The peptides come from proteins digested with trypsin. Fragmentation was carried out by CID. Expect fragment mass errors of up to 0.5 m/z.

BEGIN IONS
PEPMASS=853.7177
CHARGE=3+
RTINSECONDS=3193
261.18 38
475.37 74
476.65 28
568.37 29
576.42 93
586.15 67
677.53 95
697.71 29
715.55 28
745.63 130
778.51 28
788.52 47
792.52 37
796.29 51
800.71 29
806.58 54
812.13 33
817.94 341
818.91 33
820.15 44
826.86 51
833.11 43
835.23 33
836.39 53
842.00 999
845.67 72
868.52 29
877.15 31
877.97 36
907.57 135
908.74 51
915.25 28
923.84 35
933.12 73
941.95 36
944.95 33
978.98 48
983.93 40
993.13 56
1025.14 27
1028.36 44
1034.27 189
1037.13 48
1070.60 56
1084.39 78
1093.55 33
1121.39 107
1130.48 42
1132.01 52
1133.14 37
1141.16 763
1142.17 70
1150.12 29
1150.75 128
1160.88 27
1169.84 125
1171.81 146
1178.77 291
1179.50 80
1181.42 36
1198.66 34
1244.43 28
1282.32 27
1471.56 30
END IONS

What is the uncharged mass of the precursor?
Subtract 1.00728 from the m/z and multiply the result by 3: 2558.131 Da.

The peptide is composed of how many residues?
Residues: 23.

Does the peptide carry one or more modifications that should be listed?
No reportable modification.

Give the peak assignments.
261.18 (y3 +GGK), 475.37 (y5 +TI), 576.42 (y6 +T), 677.53 (y7 +T), 806.58 (y8 +E), 907.57 (y9 +T), 1070.60 (y10 +Y), 715.55 (y13 2+ +EET), 1037.13 (y19 2+), 1130.48 (b10), 745.63 (b13 2+ +EET), 941.95 (b16 2+ +YTE), 1093.55 (b19 2+ +TTT), 1150.12 (b20 2+ +I), 1178.77 (b21 2+ +G), 788.52 (y8-H2O), 568.37 (b5-H2O), 817.94 (b14-H2O 2+), 868.52 (b15-H2O 2+), 1034.27 (b18-H2O 2+), 1141.16 (b20-H2O 2+), 1169.84 (b21-H2O 2+), 1121.39 (y20-H2O 2+ or y20-NH3 2+), 1171.81 (y11 or y21-H2O 2+), 908.74 (y9 iso1)

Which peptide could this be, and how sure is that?
AQTWVNEDGEEETYTETTTIGGK
Confidence: near certain, 99%

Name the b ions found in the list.
b10, b13, b16, b19, b20 and b21.